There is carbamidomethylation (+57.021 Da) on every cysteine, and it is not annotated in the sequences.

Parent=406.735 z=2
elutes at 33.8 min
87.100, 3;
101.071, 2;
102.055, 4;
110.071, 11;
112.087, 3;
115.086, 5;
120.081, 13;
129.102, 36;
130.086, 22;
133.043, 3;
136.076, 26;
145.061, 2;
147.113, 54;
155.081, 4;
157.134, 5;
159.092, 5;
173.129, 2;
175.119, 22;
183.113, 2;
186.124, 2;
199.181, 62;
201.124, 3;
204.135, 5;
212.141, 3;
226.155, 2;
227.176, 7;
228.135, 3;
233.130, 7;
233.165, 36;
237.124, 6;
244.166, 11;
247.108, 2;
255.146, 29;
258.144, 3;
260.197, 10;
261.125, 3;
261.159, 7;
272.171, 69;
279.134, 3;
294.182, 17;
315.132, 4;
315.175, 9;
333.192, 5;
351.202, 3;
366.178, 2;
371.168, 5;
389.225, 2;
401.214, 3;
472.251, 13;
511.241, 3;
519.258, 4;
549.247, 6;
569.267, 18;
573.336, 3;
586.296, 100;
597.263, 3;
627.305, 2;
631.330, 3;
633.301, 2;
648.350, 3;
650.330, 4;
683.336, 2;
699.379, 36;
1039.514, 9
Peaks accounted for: 175.119 is y1, 272.171 is y2, 401.214 is y3, 472.251 is y4, 586.296 is y5, 699.379 is y6, 227.176 is b2, 255.146 is y2-NH3, 569.267 is y5-NH3, 199.181 is a2, 228.135 is IN internal, 315.132 is NAE internal, 102.055 is imm. E, 112.087 is imm. R-NH3
Potential peptides: {"IINAEPR": "secure"}
Intensity explained: 49%
Bonds covered: 6 of 6
Protein: Uncharacterized protein (g.28304, A0A1B6G7K4)
Measured neutral mass: 811.455 Da

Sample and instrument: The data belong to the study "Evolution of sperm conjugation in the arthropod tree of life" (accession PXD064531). Experimental condition: organism: Cuerna striata; material: spermatostyles (pooled from several males); extract: SDS-PAGE gel slice, in-gel tryptic digest; fraction: gel slice 3. The digesting enzyme was trypsin. Measurements were performed with Orbitrap Fusion Lumos as the instrument.